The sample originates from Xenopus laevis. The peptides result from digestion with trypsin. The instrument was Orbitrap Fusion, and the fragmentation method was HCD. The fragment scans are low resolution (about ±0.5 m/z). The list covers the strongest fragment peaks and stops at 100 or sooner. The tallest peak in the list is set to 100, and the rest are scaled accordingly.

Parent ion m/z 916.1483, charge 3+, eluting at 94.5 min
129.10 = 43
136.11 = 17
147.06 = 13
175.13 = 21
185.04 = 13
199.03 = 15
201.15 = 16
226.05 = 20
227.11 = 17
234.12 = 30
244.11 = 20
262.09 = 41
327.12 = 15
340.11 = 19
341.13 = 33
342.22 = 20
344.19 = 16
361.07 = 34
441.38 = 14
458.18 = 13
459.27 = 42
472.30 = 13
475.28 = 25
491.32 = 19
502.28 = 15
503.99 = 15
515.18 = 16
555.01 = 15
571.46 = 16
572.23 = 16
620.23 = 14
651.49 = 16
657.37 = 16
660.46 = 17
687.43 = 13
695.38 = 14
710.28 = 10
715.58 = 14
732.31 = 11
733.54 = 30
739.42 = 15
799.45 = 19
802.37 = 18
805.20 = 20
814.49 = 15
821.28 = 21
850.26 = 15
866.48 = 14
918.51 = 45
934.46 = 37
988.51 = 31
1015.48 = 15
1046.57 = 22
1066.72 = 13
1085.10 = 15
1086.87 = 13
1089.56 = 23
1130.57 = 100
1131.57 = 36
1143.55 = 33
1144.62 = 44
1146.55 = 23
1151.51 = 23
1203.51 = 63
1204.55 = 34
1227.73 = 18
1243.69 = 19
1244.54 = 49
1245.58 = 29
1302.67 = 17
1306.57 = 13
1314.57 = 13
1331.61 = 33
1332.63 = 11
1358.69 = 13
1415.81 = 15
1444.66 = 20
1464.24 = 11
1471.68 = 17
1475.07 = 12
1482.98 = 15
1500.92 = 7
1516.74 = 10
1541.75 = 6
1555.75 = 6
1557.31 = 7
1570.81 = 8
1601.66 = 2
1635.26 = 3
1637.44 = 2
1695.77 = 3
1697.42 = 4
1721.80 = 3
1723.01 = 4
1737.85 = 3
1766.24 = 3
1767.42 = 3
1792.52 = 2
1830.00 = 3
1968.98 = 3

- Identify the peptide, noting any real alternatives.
  IKESIDLFDQLLQGGTAPSLETTNR
Conf.: confident
Alternative assignments: -

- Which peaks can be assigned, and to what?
  y1 (175.13), b6++ (344.19), b4 (458.18), y8++ (459.27), y4 (491.32), b5 (571.46), y5 (620.23), y13-H2O++ (657.37), y6 (733.54), b7 (799.45), y7-H2O (802.37), a8 (918.51), y9 (988.51), y10 (1089.56), y11 (1146.55), y12 (1203.51), y12 13C (1204.55), b11 (1302.67), y13 (1331.61), y13 13C (1332.63), b12 (1415.81), y14 (1444.66), b17 (1830.00)

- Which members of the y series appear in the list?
  y1, y4, y5, y6, y8, y9, y10, y11, y12, y13 and y14.

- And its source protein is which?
  Small ribosomal subunit protein mS39 (ptcd3, Q32N55), residues 146 to 170 (not unique: other genes encoding it, 1).